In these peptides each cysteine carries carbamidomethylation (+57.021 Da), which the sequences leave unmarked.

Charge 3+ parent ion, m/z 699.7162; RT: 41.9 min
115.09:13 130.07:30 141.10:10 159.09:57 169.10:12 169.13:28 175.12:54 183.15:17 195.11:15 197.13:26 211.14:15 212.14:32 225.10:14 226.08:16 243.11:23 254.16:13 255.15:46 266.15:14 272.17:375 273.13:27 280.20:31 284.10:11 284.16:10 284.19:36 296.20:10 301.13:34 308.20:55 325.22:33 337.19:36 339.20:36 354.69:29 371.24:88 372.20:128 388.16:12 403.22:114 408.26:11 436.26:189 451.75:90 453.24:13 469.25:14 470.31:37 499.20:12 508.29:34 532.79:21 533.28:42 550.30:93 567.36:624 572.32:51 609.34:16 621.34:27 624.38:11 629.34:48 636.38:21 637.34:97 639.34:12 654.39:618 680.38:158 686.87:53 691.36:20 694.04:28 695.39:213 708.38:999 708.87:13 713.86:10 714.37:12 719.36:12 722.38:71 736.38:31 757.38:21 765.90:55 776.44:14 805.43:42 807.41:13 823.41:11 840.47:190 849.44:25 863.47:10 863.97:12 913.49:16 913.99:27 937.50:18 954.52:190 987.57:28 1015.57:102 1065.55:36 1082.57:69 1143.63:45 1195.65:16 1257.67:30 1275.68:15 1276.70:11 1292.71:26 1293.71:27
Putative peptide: SGARPPAAPPLQNWSPVVPR (confidence 0.99)
Mods: none | Molecular formula: C95H149N29O25 | Calculated monoisotopic mass: 2096.1279 Da | Error: -0.6 ppm | Protein's organism: Homo sapiens | Measured neutral mass: 2096.127 Da
Annotation:
m/z 175.12: y1
m/z 272.17: y2
m/z 371.24: y3
m/z 470.31: y4
m/z 567.36: y5
m/z 284.19: y5^2
m/z 654.39: y6
m/z 840.47: y7
m/z 954.52: y8
m/z 1082.57: y9
m/z 1195.65: y10
m/z 1292.71: y11
m/z 695.39: y12^2
m/z 863.47: y16^2
m/z 372.20: b4
m/z 469.25: b5
m/z 637.34: b7
m/z 708.38: b8
m/z 354.69: b8^2
m/z 805.43: b9
m/z 403.22: b9^2
m/z 451.75: b10^2
m/z 1015.57: b11
m/z 508.29: b11^2
m/z 1143.63: b12
m/z 572.32: b12^2
m/z 1257.67: b13
m/z 629.34: b13^2
m/z 722.38: b14^2
m/z 765.90: b15^2
m/z 913.49: b18^2
m/z 254.16: y2-18
m/z 255.15: y2-17
m/z 636.38: y6-18
m/z 937.50: y8-17
m/z 1065.55: y9-17
m/z 532.79: y9-18^2
m/z 533.28: y9-17^2
m/z 1275.68: y11-17
m/z 686.87: y12-17^2
m/z 691.36: b8-17
m/z 713.86: b14-17^2
m/z 757.38: b15-17^2
m/z 609.34: a7
m/z 680.38: a8
m/z 987.57: a11
m/z 694.04: p-17^3
m/z 141.10: internal PA-28
m/z 169.10: internal PA
m/z 169.13: internal PV-28
m/z 183.15: internal PL-28
m/z 195.11: internal PP
m/z 197.13: internal PV
m/z 211.14: internal PL
m/z 243.11: internal QN
m/z 266.15: internal PPA
m/z 273.13: internal NW-28
m/z 284.16: internal SPV
m/z 296.20: internal PVV
m/z 301.13: internal NW
m/z 308.20: internal PPL
m/z 337.19: internal PPAA
m/z 339.20: internal PLQ
m/z 388.16: internal NWS
m/z 436.26: internal PPLQ
m/z 453.24: internal PLQN
m/z 550.30: internal PPLQN
m/z 736.38: internal PPLQNW
m/z 159.09: imm(W)
m/z 714.37: b14-17^2 M+1
m/z 863.97: y16^2 M+1
m/z 913.99: b18^2 M+1
m/z 1293.71: y11 M+1

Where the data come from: Sample origin: Homo sapiens. Peptides were fragmented with HCD.